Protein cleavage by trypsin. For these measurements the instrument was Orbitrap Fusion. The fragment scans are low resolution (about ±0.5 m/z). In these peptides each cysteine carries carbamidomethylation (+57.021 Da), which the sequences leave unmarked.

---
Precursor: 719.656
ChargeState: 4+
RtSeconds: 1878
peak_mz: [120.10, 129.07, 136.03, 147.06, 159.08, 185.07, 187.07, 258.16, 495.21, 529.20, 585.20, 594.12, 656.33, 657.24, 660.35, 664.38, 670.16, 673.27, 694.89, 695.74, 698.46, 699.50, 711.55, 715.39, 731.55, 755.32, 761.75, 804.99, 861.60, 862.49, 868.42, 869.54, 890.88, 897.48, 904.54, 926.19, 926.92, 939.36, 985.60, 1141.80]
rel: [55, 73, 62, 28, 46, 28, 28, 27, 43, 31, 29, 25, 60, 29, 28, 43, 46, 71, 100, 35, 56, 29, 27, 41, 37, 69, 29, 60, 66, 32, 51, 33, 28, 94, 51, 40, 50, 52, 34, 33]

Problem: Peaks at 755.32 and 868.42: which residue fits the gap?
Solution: The spacing comes out at 113.10. That corresponds to leucine or isoleucine (L/I), residue mass 113.08.

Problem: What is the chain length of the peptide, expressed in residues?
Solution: It has 27 residues.

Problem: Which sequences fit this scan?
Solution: VSGGGHVAQIYAIRQAISKALVAFYQK
Estimated confidence: confident, 99%

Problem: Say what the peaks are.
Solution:
120.10  imm(F)
129.07  y1-H2O
136.03  imm(Y)
147.06  y1
159.08  a2
187.07  b2
258.16  y2-NH3
495.21  b6
585.20  y4
594.12  b7
656.33  y5
657.24  y5 isotope
670.16  b20^3+ or y12^2+
715.39  p-H2O^4+
755.32  y6
761.75  y20^3+
804.99  b16^2+
861.60  b17^2+
868.42  y7
869.54  y7 isotope
897.48  y25^3+
926.19  y26^3+
939.36  y8
985.60  y17^2+
1141.80  y20^2+